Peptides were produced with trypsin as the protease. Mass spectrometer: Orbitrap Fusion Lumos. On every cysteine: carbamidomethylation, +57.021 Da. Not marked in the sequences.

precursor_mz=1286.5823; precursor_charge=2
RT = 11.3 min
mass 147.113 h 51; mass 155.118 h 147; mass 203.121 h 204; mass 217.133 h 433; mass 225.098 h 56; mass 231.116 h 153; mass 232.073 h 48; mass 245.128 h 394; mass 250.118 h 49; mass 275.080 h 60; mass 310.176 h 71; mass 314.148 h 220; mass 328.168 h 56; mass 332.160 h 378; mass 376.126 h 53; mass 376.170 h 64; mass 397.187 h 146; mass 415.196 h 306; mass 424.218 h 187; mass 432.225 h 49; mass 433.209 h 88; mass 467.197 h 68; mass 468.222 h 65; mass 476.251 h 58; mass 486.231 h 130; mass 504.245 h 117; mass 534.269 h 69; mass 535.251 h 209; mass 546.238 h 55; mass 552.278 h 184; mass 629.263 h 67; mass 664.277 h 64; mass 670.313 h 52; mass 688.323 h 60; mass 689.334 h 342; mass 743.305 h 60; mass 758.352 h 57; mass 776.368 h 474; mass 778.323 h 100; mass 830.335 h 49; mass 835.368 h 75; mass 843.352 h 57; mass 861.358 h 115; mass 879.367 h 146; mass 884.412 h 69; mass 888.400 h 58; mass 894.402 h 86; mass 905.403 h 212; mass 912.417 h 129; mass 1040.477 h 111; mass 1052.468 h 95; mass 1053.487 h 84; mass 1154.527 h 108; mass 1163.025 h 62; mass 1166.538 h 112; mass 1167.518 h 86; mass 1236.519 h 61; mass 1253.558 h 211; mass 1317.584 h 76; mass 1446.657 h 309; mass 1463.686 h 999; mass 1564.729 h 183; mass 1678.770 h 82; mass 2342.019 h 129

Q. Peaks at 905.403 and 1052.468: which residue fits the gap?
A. Observed difference: 147.065. Matching residue: phenylalanine (F). Residue mass: 147.068.

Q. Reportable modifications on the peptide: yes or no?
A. No, nothing to report.

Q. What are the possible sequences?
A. VMPFSTACNTPLSNFESHQNYK (0.99)

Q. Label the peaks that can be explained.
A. {"147.113": "y1", "203.121": "a2", "217.133": "int. PF-CO", "225.098": "int. SH", "231.116": "b2", "232.073": "int. AC", "245.128": "int. PF", "275.080": "int. CN", "310.176": "y2", "314.148": "int. PFS-H2O", "328.168": "b3", "332.160": "int. PFS", "376.126": "int. CNT", "376.170": "int. MPF", "424.218": "y3", "433.209": "int. PFST", "467.197": "int. SHQN", "504.245": "int. PFSTA", "534.269": "y4-H2O", "535.251": "y4-NH3", "552.278": "y4", "664.277": "int. PFSTAC", "689.334": "y5", "758.352": "y6-H2O", "776.368": "y6", "905.403": "y7", "1052.468": "y8", "1163.025": "y20-NH3^2+", "1236.519": "y10-NH3", "1253.558": "y10", "1446.657": "y12-NH3", "1463.686": "y12", "1564.729": "y13", "1678.770": "y14", "2342.019": "y20"}